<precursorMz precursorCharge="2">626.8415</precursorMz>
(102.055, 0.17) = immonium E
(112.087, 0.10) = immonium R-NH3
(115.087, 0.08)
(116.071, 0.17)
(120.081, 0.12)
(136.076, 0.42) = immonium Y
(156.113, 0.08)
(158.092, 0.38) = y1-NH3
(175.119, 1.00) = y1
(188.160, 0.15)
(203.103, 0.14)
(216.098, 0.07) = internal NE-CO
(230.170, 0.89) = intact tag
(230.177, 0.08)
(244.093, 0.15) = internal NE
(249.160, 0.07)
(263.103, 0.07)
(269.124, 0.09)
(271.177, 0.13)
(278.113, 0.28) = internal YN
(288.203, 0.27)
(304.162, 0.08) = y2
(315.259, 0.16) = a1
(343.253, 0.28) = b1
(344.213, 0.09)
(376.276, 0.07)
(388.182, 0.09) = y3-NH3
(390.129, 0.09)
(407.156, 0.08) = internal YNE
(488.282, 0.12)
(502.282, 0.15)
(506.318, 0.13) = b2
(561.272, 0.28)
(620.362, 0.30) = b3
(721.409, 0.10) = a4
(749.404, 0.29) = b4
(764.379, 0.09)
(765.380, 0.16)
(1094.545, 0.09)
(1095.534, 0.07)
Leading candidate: [+229.1629]-LYNEVTER (near certain)
Modifications: a TMT 6/10/11-plex tag on the N-terminus; Chemical formula: C52[13C]4H90N13[15N]O18; Calculated mass: 1251.6662 Da; Mass error: +1.8 ppm; Share of listed intensity explained: 65%; Cleavages seen: 6 of 7; Neutral mass: 1251.668 Da

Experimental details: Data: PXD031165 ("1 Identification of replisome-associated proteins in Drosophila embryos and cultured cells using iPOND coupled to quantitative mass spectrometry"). The sample was taken from Drosophila melanogaster. Proteolysis: trypsin. Fragmentation type: HCD.